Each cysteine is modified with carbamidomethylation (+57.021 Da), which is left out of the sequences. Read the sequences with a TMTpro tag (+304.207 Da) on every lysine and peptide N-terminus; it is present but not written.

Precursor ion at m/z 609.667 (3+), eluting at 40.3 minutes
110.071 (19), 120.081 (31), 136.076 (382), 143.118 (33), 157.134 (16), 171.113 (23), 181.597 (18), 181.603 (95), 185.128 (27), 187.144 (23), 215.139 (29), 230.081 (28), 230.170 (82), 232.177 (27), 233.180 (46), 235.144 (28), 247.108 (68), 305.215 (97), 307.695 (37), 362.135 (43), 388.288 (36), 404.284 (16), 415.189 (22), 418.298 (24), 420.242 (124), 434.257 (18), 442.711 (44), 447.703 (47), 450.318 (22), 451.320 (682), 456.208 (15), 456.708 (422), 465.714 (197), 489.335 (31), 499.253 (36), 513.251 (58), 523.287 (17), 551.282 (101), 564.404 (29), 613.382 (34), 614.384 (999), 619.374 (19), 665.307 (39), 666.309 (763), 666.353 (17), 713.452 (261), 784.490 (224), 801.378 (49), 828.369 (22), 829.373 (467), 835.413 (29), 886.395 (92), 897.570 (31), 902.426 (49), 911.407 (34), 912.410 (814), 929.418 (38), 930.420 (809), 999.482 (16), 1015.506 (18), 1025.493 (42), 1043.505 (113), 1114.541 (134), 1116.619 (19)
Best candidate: DMDYTLAVYK (secure)
Modifications: only the fixed ones
Chemical formula: C71[13C]14H133N13[15N]4O24S
Calculated mass: 1825.9781 Da
Backbone bonds with an ion: 9 of 9
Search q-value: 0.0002
From protein: Cytosolic purine 5'-nucleotidase (Nt5c2, Q3V1L4)
Specificity: one end was not made by the enzyme
Interpreted peaks: 614.384 [y2] | 912.410 [b5-H2O] | 930.420 [b5] | 666.309 [b3] | 451.320 [y1] | 829.373 [b4] | 136.076 [Y immonium] | 713.452 [y3] | 784.490 [y4] | 1114.541 [b7] | 420.242 [b1] | 1043.505 [b6] | 551.282 [b2] | 305.215 [tag ion] | 801.378 [a4] | 902.426 [a5] | 1025.493 [b6-H2O] | 307.695 [y2++] | 143.118 [AV-CO internal] | 897.570 [y5] | 215.139 [TL internal] | 185.128 [LA internal] | 171.113 [AV internal] | 187.144 [TL-CO internal] | 1015.506 [a6] | 523.287 [a2] | 157.134 [LA-CO internal]

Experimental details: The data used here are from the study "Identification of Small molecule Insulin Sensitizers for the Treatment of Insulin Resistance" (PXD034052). organism=Mus musculus. Sample details: multiplex: pooled TMTpro-16plex channels of mixed experimental conditions. Enzyme: trypsin. MS/MS on Orbitrap Eclipse, fragmentation by HCD.